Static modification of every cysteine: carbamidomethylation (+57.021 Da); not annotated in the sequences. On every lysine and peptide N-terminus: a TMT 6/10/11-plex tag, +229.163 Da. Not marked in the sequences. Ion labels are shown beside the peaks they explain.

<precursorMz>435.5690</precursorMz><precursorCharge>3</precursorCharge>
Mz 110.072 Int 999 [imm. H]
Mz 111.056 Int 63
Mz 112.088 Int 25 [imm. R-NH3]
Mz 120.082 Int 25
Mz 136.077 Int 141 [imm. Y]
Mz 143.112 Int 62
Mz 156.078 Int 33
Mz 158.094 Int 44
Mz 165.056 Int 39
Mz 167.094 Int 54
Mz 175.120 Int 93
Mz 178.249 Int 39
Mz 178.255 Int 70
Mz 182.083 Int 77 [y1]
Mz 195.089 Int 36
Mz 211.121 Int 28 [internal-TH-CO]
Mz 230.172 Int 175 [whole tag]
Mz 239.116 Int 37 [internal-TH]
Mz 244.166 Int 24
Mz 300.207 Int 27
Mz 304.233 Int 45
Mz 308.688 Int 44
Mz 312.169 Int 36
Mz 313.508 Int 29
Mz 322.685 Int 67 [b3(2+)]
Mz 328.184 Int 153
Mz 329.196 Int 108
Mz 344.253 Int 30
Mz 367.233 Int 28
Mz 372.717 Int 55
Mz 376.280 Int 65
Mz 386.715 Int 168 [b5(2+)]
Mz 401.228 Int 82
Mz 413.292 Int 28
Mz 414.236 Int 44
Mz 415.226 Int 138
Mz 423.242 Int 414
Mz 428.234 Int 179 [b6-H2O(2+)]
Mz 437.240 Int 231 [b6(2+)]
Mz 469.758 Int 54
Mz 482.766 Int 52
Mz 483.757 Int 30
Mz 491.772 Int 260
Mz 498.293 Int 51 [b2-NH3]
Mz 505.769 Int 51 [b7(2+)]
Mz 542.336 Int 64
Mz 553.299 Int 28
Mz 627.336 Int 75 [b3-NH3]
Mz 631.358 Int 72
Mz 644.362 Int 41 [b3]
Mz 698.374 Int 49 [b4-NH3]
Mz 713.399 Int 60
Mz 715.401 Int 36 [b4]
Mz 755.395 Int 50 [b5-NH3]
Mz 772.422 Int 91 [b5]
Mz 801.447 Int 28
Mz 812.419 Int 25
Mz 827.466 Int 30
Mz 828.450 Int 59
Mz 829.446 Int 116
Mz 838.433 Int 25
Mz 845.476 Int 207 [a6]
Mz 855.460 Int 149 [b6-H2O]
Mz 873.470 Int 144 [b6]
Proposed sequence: REEAGTHLY
Confidence: confident, 99%
Elemental formula: C54[13C]4H90N15[15N]O18; Theoretical neutral mass: 1303.6724 Da; Mass error: +9.8 ppm; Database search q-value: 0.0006; From protein: GCN5-related N-acetyltransferase (Dhaf_2123, B8FS21); Observed mass: 1303.685 Da; Peptide ends: one end was not made by the enzyme; Order taken from the database: R1-E3

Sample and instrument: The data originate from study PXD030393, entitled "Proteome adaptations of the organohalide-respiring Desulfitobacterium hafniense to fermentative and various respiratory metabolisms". The sample analysed here came from Desulfitobacterium hafniense DCB-2. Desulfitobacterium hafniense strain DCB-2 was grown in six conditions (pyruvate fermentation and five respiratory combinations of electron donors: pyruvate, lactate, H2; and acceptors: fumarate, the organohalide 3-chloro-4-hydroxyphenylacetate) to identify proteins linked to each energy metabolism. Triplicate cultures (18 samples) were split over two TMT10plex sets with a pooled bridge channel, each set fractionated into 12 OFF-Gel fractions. The sample: strain: DCB-2; material: cells; extract: OFF-Gel peptide fraction; fraction: 05. Digested with trypsin. MS2 spectra: HCD, acquired on Orbitrap Fusion Lumos.